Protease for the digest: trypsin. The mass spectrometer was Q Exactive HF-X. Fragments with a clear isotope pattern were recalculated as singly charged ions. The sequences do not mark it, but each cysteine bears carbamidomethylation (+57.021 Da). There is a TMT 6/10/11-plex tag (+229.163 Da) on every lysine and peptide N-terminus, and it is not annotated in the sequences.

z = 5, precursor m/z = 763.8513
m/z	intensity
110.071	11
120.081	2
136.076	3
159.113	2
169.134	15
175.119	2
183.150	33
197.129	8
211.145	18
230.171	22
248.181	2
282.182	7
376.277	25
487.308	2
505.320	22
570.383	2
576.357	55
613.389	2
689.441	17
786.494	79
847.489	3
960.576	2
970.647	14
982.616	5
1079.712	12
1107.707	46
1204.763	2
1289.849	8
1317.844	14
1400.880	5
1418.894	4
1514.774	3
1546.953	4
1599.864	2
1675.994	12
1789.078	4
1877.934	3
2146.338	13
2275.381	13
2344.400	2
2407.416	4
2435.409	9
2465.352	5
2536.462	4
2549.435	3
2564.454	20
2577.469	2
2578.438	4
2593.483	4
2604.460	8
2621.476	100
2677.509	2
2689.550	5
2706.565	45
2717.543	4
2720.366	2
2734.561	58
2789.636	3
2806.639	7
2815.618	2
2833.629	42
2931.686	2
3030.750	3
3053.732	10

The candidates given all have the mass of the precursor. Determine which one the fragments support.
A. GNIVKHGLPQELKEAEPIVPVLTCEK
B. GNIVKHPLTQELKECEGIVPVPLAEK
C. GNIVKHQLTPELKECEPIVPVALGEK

Best fit: B

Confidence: almost certain, 99%
Peak annotations: imm. H (110.07), int(VP-CO) (169.13), int(PL-CO) (183.15), int(VP) (197.13), int(PL) (211.15), whole tag (230.17), int(PLA) (282.18), y1+ (376.28), y2-H2O+ (487.31), y2+ (505.32), y3+ (576.36), b4+ (613.39), y4+ (689.44), y5+ (786.49), b5+ (970.65), y7+ (982.62), a6+ (1079.71), b6+ (1107.71), b7+ (1204.76), a8+ (1289.85), b8+ (1317.84), b9-H2O+ (1400.88), b9+ (1418.89), b10+ (1546.95), b11+ (1675.99), b12+ (1789.08), b13+ (2146.34), b14+ (2275.38), a15+ (2407.42), b15+ (2435.41), a16+ (2536.46), b16+ (2564.45), y19-H2O+ (2593.48), b17-NH3+ (2604.46), b17+ (2621.48), a18+ (2706.57), b18-NH3+ (2717.54), b18+ (2734.56), b19-H2O+ (2815.62), b19+ (2833.63)